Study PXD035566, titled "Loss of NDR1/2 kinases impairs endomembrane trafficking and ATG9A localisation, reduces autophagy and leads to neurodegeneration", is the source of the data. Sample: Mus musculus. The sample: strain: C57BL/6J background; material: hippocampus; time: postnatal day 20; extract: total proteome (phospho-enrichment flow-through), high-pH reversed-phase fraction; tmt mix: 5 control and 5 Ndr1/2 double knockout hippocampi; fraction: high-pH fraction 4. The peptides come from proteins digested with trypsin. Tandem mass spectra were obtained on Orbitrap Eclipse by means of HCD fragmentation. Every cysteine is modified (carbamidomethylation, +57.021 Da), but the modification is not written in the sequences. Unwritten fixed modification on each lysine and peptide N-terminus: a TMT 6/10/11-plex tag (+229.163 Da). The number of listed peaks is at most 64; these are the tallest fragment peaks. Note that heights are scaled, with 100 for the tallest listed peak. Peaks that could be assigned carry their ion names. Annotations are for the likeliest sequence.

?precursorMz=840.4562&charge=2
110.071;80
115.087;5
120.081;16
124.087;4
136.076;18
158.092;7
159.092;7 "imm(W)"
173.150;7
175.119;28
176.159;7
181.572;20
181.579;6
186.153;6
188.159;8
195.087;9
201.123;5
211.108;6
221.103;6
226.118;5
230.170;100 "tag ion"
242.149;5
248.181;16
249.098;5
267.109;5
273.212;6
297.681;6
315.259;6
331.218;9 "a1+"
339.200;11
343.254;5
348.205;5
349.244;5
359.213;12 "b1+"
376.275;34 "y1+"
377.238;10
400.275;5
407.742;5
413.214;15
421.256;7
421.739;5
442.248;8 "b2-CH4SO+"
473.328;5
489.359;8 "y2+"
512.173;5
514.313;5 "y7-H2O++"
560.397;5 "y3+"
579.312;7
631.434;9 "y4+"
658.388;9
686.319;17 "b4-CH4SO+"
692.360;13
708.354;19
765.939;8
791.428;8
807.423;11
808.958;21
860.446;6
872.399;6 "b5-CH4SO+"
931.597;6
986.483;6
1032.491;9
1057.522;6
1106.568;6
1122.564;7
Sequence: EM[Oxidation]EDWIAALK
Conf.: highly likely
Modified residues: oxidation on M2
Monoisotopic mass: 1678.9006 Da
Precursor mass error: -1.6 ppm
Share of listed intensity explained: 30%
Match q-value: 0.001
Taxon: Mus musculus
Residues whose order the peaks leave open: M2-I6